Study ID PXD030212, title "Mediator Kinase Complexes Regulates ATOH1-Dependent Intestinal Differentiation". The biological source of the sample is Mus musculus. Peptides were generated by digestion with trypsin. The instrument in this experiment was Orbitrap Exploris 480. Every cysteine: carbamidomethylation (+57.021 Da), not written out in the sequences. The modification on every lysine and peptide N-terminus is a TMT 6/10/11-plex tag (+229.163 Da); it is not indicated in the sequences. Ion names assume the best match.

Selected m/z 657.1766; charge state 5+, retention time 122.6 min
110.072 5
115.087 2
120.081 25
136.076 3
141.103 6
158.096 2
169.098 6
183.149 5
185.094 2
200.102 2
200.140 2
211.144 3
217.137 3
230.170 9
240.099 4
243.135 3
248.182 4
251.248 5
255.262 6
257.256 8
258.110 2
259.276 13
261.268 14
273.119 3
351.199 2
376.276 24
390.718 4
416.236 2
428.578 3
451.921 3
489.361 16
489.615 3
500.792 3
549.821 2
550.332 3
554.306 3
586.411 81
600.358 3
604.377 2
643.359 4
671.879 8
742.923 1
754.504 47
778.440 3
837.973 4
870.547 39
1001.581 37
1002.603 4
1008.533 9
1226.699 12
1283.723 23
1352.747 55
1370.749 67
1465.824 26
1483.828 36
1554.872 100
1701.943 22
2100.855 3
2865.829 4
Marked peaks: [(376.276, "y1 +K"), (489.361, "y2 +L"), (586.411, "y3 +P"), (754.504, "y5 +PA"), (870.547, "b4"), (1001.581, "b5 +M"), (549.821, "b6(2+) +P"), (1226.699, "b7 +Q"), (1283.723, "b8 +G"), (1370.749, "b9 +S"), (1483.828, "b10 +L"), (1554.872, "b11 +A"), (1701.943, "b12 +F"), (1352.747, "b9-18"), (1465.824, "b10-18"), (141.103, "internal-PA-28"), (169.098, "internal-PA"), (183.149, "internal-IP-28"), (200.102, "internal-QA"), (211.144, "internal-IP"), (240.099, "internal-EQ-18"), (243.135, "internal-LE"), (258.110, "internal-EQ"), (273.119, "internal-QGS"), (120.081, "imm(F)"), (230.170, "tag ion")]
Peptide call: KPADMPQGSLAFLEQASANIPAPLK
Confidence: very high, 99%
PTMs: only the fixed ones; Explained intensity: 82%; Bonds covered: 13 of 24; From protein: Mediator of RNA polymerase II transcription subunit 28 (Med28, Q920D3); Organism: Mus musculus; Precursor neutral mass: 3280.847 Da; Stretches of unproven order: K1-D4, L13-I20, P21-A22